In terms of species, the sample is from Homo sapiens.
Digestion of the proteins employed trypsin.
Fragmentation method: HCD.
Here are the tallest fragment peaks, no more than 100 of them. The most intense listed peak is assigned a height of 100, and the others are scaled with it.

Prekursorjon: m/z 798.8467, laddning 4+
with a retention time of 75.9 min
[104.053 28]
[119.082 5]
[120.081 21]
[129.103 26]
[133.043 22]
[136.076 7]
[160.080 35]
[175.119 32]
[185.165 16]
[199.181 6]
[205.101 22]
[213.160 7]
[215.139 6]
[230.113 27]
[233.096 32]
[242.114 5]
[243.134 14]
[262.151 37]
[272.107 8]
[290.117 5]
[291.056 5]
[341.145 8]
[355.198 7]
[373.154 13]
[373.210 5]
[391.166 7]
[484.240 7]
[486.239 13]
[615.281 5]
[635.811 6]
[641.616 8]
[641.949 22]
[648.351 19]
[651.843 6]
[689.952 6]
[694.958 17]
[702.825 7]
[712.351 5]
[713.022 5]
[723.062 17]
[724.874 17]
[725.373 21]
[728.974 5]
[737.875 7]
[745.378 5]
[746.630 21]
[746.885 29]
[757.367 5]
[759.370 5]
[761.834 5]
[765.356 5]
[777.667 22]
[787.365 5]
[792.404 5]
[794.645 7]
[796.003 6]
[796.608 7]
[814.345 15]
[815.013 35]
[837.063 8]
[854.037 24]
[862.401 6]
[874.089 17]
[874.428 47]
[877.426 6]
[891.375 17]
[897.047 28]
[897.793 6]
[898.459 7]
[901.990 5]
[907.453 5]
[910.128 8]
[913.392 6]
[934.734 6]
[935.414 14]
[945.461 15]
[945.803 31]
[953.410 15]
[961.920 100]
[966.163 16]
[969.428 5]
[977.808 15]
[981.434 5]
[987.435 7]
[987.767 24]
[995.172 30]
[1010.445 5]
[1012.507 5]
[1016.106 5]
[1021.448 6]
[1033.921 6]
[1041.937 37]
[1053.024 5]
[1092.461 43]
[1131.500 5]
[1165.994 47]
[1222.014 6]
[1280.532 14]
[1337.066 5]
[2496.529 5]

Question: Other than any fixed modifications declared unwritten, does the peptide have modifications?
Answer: Yes, it is modified: carbamidomethylation on C11, carbamidomethylation on C14 and carbamidomethylation on C20.

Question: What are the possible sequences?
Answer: MTGTLETQFTC(cam)PFC(cam)NHEKSC(cam)DVKMDR (99%)

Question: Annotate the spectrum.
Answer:
104.053,Imm-M
120.081,Imm-F
133.043,Imm-C(cam)
175.119,y1
205.101,a2
215.139,TL internal
230.113,TQ internal
233.096,b2
243.134,LE internal
272.107,b3-H2O
290.117,b3
373.154,b4-H2O
373.210,TGTL internal
391.166,b4
486.239,b5-H2O
615.281,b6-H2O
641.616,y15(3+)
648.351,y5
694.958,y16(3+)
702.825,y11(2+)
777.667,y18(3+)
854.037,y20(3+)
862.401,b8
897.047,y21(3+)
913.392,y14(2+)
934.734,y22(3+)
953.410,y15-NH3(2+)
961.920,y15(2+)
987.435,y24(3+)
1010.445,y8
1041.937,y16(2+)
1092.461,y17(2+)
1165.994,y18(2+)

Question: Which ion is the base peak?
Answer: Peak m/z 961.920 -> y15(2+): the last 15 residues (PFCNHEKSCDVKMDR), charge 2+.

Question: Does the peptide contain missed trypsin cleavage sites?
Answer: 2 in total, after K18 and K23.